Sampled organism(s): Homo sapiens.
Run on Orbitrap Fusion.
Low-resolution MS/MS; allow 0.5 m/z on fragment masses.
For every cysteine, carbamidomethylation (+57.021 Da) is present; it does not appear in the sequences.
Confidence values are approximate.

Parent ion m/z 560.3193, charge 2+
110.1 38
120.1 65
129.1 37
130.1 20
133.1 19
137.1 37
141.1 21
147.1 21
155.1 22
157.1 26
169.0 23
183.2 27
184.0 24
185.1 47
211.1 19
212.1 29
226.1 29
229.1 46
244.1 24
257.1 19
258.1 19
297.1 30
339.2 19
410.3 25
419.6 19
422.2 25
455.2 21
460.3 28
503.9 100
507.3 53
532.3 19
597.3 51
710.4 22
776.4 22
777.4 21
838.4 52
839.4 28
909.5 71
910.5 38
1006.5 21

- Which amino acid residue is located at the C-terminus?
  R, arginine.

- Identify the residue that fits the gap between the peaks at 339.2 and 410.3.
  Observed difference: 71.1. Matching residue: alanine (A). Residue mass: 71.0.

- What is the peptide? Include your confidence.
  {"LPAGAIHFQR(+10)": "99%"}

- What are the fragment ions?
  110.1  imm. H
120.1  imm. F
183.2  a2
185.1  y1
211.1  b2
339.2  b4
410.3  b5
455.2  y8++
460.3  y3
503.9  y9++
597.3  y4
710.4  y5
838.4  y7
839.4  y7 iso1
909.5  y8
910.5  y8 iso1
1006.5  y9